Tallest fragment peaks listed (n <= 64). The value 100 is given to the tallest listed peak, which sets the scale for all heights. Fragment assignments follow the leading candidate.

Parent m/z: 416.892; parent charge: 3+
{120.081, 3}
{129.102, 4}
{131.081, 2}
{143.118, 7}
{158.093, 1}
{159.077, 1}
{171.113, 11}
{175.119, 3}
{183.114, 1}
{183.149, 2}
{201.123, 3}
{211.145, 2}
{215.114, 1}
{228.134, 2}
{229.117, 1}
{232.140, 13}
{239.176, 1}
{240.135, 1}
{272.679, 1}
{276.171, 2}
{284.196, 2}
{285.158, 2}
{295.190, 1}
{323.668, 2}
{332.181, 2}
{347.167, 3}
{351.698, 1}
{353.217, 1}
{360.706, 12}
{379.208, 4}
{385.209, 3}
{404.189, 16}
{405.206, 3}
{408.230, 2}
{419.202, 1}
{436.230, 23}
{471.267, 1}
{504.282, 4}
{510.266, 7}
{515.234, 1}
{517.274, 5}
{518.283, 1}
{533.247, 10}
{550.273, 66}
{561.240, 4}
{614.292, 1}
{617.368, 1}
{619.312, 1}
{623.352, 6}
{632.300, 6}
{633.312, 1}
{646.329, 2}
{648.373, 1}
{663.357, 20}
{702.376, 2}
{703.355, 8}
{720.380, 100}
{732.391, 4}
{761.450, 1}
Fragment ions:
175.12	y1
232.14	y2
347.17	y3
404.19	y4
517.27	y5
632.30	y6
276.17	b2
504.28	b4
617.37	b5
732.39	b6
158.09	y1-NH3
215.11	y2-NH3
614.29	y6-H2O
120.08	imm F
Top candidate: FKEVIDLGDGR
Confidence in the match: 99%
Modifications: none; Elemental formula: C55H89N15O18; Calculated monoisotopic mass: 1247.6510 Da; Share of listed intensity explained: 16%; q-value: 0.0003; Protein: Polyribonucleotide nucleotidyltransferase (pnp, F0RB86); Species: Cellulophaga lytica; Observed mass: 1247.654 Da; Termini: one end was not made by the enzyme; Order not fixed by the main ion series: F1-K2, E3-V4

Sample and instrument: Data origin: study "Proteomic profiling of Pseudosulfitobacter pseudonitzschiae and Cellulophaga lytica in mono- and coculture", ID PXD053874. Organisms in this study: Cellulophaga lytica and Pseudosulfitobacter pseudonitzschiae. Sample details: material: cells from agar colonies; medium: RMAR agar (1.2% agar). The digesting enzyme was trypsin. The mass spectrometer used was Orbitrap Exploris 480, with HCD as the fragmentation method.